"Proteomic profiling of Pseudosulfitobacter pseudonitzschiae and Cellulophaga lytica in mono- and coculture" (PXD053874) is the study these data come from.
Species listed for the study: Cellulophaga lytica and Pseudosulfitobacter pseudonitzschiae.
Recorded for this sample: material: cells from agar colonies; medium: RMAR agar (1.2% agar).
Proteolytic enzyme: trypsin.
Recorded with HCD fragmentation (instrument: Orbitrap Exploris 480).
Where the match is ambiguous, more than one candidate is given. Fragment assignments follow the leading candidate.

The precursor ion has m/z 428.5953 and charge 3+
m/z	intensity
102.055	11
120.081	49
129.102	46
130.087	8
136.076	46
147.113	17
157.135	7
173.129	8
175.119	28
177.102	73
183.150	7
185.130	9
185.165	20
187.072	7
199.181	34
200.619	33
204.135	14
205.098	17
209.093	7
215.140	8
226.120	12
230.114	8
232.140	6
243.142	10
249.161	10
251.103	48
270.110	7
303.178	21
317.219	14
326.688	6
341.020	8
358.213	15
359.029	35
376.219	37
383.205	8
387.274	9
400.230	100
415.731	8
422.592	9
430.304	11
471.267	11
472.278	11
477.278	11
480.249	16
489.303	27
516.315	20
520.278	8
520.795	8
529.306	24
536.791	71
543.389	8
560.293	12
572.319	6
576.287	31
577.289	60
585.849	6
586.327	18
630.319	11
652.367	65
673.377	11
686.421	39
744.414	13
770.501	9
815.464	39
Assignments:
mz,ion
815.464,y7
686.421,y6
376.219,b7-NH3++
199.181,a2
175.119,y1
529.306,y9++
516.315,y4
102.055,imm. E
387.274,y3
422.592,p-H2O+++
520.795,y9-NH3++
585.849,y10++
Call: LINKEGIEVIR
P(correct): 0.99
PTMs: none
Elemental formula: C57H102N16O17
Theoretical neutral mass: 1282.7609 Da
Precursor error: +2.5 ppm
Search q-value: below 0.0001